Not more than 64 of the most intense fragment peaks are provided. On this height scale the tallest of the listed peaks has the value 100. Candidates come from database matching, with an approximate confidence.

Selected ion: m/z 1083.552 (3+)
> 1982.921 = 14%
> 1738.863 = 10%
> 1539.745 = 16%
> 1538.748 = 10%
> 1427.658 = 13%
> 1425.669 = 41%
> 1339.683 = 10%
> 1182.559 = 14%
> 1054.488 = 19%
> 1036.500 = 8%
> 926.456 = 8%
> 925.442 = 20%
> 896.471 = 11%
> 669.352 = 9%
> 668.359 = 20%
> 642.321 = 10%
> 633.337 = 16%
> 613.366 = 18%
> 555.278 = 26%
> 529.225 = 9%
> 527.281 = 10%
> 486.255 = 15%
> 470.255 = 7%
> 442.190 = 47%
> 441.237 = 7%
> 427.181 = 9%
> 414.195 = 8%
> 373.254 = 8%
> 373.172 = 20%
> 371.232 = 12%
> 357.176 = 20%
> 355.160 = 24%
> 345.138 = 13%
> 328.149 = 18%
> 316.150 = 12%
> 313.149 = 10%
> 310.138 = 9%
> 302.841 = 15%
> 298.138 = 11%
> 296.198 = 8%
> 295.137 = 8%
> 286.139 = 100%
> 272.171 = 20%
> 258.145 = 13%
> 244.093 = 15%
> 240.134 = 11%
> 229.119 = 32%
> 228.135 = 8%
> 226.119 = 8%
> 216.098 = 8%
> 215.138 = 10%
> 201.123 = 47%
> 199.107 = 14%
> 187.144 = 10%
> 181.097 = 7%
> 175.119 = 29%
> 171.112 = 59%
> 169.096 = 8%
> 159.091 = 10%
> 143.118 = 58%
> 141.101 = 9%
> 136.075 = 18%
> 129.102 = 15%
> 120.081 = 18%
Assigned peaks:
175.12  y(1) +R
373.25  y(3) +VV
633.34  y(5) +ME
925.44  y(7) +YE
1054.49  y(8) +E
1182.56  y(9) +K
1425.67  y(11) +GW
1538.75  y(12) +I
1738.86  y(14) +SL
1982.92  y(16) +DE
1539.75  y(26)²⁺
171.11  b(2) +GL
286.14  b(3) +D
486.26  b(5) +LS
143.12  a(2)
258.15  a(3)
181.10  internal-PT-H2O
199.11  internal-PT
201.12  internal-LS
216.10  internal-TN
229.12  internal-LD
244.09  internal-NE
295.14  internal-PTN-H2O
298.14  internal-DLS-H2O
313.15  internal-PTN
316.15  internal-DLS
345.14  internal-TNE
357.18  internal-NEL
442.19  internal-PTNE
555.28  internal-PTNEL
668.36  internal-PTNELL
136.08  Y immonium
159.09  W immonium
Best match: GLDLSPTNELLIDESLIGWKEYEMEVVR, probability 85%; GLDSLPTNELLIDESLIGWKEYEMEVVR, probability 5%
The order of two neighbouring residues is in doubt.
PTMs: none | Molecular formula: C145H230N34O48S | Theoretical neutral mass: 3247.6322 Da | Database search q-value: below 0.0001 | Protein match: Carbamoyl phosphate synthase large chain (carB, B4F2U1) | Residues: 195-222 | Species: Proteus mirabilis | Measured neutral mass: 3247.634 Da | Order not shown by the fragments: G1-L2, L4-S5, P6-I12, D13-E14, S15-L16, G18-W19, Y22-E23, M24-E25

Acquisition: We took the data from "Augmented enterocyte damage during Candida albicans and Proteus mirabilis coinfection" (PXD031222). Species listed for the study: Candida albicans and Proteus mirabilis HI4320. Experimental condition: strain: HI4320; medium: KBM cell culture medium; treatment: none (unconditioned medium); time: 5 h. Peptides were produced with trypsin as the protease. Instrument = Q Exactive HF.